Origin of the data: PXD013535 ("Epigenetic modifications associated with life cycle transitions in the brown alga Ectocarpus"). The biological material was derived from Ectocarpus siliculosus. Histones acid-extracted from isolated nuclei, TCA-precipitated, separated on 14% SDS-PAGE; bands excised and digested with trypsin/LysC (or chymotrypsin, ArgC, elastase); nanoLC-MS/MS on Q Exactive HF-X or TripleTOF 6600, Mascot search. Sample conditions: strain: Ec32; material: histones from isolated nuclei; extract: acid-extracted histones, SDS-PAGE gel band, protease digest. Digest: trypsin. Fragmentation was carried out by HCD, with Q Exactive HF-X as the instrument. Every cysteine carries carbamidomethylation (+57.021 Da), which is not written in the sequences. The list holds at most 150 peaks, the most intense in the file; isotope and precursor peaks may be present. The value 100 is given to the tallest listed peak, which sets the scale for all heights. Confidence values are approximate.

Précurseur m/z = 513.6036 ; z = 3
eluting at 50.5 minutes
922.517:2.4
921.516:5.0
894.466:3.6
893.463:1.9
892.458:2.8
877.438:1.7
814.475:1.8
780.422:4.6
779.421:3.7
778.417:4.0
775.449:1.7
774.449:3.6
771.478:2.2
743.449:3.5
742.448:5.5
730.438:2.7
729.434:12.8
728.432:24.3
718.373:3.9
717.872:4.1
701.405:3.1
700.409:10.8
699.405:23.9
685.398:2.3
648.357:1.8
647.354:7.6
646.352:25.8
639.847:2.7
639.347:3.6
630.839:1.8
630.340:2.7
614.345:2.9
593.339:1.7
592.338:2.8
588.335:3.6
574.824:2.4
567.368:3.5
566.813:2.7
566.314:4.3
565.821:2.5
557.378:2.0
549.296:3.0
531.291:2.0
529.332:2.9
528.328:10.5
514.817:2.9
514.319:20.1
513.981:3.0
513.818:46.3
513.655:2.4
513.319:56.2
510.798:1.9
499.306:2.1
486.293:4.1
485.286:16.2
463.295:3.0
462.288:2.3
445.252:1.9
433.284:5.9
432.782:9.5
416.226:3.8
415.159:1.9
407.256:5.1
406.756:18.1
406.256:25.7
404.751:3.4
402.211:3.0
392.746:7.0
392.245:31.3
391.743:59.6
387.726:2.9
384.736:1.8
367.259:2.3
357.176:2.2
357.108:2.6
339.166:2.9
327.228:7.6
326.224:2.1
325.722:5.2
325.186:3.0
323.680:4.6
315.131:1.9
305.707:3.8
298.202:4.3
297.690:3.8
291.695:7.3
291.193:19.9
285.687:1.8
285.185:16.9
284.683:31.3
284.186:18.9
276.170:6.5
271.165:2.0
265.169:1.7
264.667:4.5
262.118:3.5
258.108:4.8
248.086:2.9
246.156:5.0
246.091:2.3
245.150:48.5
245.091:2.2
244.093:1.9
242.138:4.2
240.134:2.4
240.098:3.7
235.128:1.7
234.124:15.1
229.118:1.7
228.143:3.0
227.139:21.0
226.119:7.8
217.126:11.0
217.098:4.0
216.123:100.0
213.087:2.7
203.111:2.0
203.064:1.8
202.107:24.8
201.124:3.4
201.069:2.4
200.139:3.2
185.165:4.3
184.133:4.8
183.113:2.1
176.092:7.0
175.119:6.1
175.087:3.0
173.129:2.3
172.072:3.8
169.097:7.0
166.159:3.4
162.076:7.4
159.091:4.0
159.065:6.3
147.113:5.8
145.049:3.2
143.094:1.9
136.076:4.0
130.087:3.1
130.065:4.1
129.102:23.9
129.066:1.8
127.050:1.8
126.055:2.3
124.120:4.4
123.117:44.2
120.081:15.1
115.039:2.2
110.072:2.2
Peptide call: NFEQVFKPSSSLR (very likely, 90%)
Formula: C69H107N19O21; Theoretical neutral mass: 1537.7889 Da; Share of listed intensity explained: 11%; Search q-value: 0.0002; From protein: Uncharacterized protein (Esi_0150_0067, D7FL08); Position in protein: 33-45; Residues the ladder does not order: N1-F2, S9-L12
Interpreted peaks: 175.119 y1, 549.296 y5, 646.352 y6, 323.680 y6++, 774.449 y7, 387.726 y7++, 921.516 y8, 510.798 y9++, 574.824 y10++, 639.347 y11++, 262.118 b2, 531.291 y5-H2O, 565.821 y10-H2O++, 566.314 y10-NH3++, 630.340 y11-H2O++, 245.091 b2-NH3, 234.124 a2, 120.081 immonium F, 235.128 a2 iso1, 566.813 y10-NH3++ iso1, 630.839 y11-H2O++ iso1, 639.847 y11++ iso1, 647.354 y6 iso1, 648.357 y6 iso2, 775.449 y7 iso1, 922.517 y8 iso1